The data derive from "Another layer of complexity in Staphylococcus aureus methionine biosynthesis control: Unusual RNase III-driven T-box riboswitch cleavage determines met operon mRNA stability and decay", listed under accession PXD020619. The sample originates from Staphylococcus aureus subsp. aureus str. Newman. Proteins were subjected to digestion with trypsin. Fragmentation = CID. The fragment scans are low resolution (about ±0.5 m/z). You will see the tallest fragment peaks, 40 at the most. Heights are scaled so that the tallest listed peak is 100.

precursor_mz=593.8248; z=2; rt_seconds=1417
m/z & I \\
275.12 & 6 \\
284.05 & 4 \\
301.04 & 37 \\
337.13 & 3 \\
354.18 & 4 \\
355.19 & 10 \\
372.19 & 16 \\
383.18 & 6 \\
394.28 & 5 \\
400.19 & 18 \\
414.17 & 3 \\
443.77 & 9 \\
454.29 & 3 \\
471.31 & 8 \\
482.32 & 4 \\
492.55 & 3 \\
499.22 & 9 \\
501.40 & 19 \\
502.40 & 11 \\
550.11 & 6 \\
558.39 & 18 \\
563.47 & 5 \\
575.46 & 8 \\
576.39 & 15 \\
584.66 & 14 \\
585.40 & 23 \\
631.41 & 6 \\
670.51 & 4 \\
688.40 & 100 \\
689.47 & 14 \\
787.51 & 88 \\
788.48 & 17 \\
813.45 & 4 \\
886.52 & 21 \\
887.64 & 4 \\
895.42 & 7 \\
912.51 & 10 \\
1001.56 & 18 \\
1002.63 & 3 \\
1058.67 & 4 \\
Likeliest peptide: ANDVVGEQVKK
Reliability: very strong
Molecular formula: C50H87N15O18 | Calculated monoisotopic mass: 1185.6354 Da | Error: -0.3 ppm | Matched intensity: 82% | Bonds covered: 8 of 10 | Source protein: Triosephosphate isomerase (tpiA, A6QF83) | Residues: 141-151 | Species: Staphylococcus aureus | Observed mass: 1185.635 Da | Stretches of unproven order: E7-Q8
Marked peaks:
* 688.40 = y6
* 787.51 = y7
* 301.04 = b3
* 886.52 = y8
* 501.40 = y9^2+
* 558.39 = y10^2+
* 1001.56 = y9
* 400.19 = b4
* 788.48 = y7 13C
* 372.19 = a4
* 689.47 = y6 13C
* 584.66 = prec-18^2+
* 912.51 = b9
* 499.22 = b5
* 443.77 = y8^2+
* 471.31 = a5
* 895.42 = b9-17
* 631.41 = y5
* 383.18 = b4-17
* 275.12 = y2
* 394.28 = y7^2+
* 670.51 = y6-18
* 284.05 = b3-17
* 887.64 = y8 13C
* 482.32 = b5-17
* 813.45 = b8
* 1002.63 = y9 13C